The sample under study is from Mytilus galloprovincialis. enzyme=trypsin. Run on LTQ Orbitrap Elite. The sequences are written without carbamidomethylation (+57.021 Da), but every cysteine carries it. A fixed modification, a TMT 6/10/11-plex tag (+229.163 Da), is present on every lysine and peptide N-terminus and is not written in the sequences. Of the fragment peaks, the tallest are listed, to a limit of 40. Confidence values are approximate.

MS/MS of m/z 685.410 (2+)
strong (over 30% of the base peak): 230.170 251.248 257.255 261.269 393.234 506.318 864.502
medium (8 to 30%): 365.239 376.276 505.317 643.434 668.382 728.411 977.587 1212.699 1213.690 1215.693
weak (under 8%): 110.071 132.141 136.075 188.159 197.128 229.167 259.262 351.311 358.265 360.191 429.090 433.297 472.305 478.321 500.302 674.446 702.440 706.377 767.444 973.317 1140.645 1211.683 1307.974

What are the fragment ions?
376.276 is y1 +K; 505.317 is y2 +E; 668.382 is y3 +Y; 767.444 is y4 +V; 864.502 is y5 +P; 977.587 is y6 +L; 393.234 is b1 +Y; 506.318 is b2 +L; 702.440 is b4 +PV; 358.265 is y1-H2O; 365.239 is a1; 478.321 is a2; 674.446 is a4; 360.191 is PVY internal; 136.075 is imm(Y); 230.170 is tag ion

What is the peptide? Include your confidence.
YLPVYEK
Probability: 99%